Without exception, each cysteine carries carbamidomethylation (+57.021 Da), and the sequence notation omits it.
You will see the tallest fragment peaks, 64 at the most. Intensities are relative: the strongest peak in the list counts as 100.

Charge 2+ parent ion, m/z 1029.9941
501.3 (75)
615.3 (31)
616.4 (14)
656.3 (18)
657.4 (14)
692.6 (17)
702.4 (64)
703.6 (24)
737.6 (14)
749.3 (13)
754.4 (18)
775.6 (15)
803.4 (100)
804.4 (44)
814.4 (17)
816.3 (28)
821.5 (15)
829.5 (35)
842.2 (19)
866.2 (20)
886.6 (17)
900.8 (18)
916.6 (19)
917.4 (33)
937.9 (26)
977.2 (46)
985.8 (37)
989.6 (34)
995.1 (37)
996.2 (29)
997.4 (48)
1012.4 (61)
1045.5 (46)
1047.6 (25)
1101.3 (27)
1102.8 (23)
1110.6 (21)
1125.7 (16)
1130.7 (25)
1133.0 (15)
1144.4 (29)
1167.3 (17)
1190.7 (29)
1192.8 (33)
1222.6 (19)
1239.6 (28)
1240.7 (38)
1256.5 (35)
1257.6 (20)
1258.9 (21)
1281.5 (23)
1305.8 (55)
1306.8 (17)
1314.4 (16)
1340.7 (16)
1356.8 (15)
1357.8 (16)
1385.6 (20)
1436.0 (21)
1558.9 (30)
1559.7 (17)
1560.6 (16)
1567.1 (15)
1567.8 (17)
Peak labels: 501.3 = y5+, 615.3 = y6+ +N, 702.4 = y7+ +S, 803.4 = y8+ +T, 916.6 = y9+ +I, 1045.5 = y10+ +E, 1305.8 = y12+ +LM(ox), 754.4 = b6+, 1256.5 = b10+, 997.4 = b8-NH3+, 1239.6 = b10-NH3+, 1340.7 = b11-NH3+, 616.4 = y6+ isotope, 703.6 = y7+ isotope, 804.4 = y8+ isotope, 1257.6 = b10+ isotope, 1306.8 = y12+ isotope
Ranking: {"NSYQNFLM(ox)EITSNPSVAK": "99%"}
PTMs: oxidation on M8
Chemical formula: C89H139N23O31S
Bond coverage: 7 of 17
Protein: Transcription factor PDR1 (PDR1, P12383)
Position in protein: 408-425
Species: Saccharomyces cerevisiae
Order not fixed by the main ion series: N1-F6, L7-M8, P14-K18

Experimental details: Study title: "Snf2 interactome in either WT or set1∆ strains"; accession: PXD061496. Organism of origin: Saccharomyces cerevisiae. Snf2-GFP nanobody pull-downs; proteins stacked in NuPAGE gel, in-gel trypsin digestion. Experimental condition: material: Snf2-GFP affinity purification; extract: GFP nanobody pull-down, in-gel trypsin digest. Peptides were produced with trypsin as the protease. Mass spectrometer: Orbitrap Fusion. Fragment tolerance: 0.5 m/z.